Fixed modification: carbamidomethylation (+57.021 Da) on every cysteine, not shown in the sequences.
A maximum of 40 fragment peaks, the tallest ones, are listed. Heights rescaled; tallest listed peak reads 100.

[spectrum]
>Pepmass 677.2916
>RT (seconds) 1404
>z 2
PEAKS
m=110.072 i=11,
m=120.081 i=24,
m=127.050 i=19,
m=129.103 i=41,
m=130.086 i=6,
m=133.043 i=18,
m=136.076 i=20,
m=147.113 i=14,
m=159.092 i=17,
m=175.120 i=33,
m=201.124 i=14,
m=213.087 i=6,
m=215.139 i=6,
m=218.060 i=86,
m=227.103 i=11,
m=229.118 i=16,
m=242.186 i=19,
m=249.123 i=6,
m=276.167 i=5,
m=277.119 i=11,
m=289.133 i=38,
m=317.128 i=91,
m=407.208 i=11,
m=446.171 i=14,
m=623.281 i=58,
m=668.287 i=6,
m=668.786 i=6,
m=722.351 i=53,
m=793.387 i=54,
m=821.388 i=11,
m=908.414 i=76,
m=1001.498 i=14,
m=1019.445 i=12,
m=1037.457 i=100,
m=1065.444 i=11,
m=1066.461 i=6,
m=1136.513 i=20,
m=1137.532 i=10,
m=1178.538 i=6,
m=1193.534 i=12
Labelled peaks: y(1) +R 175.120; y(2) +T 276.167; y(3) +M 407.208; y(5) +SE 623.281; y(6) +V 722.351; y(7) +A 793.387; y(8) +D 908.414; y(9) +E 1037.457; b(2) +CG 218.060; b(3) +V 317.128; b(4) +E 446.171; y(9)-H2O 1019.445; a(1) 133.043; a(3) 289.133; prec-H2O^2 668.287; internal VE-CO 201.124; internal VE 229.118; prec-H2O^2+i 668.786
Assignment: CGVEDAVSEMTR
ID confidence: 99%
Other contenders: n/a
Calculated mass: 1352.5701 Da; Protein match: Phosphoserine phosphatase (PSPH, P78330); Observed mass: 1352.569 Da

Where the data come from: The sample comes from Homo sapiens. Sample conditions: run type: fraction series; strain: Hep3B; material: cells; health: hepatocellular carcinoma; method: Q Exactive, data-dependent LC-MS/MS; fraction: fraction 22. Spectra were acquired by HCD fragmentation.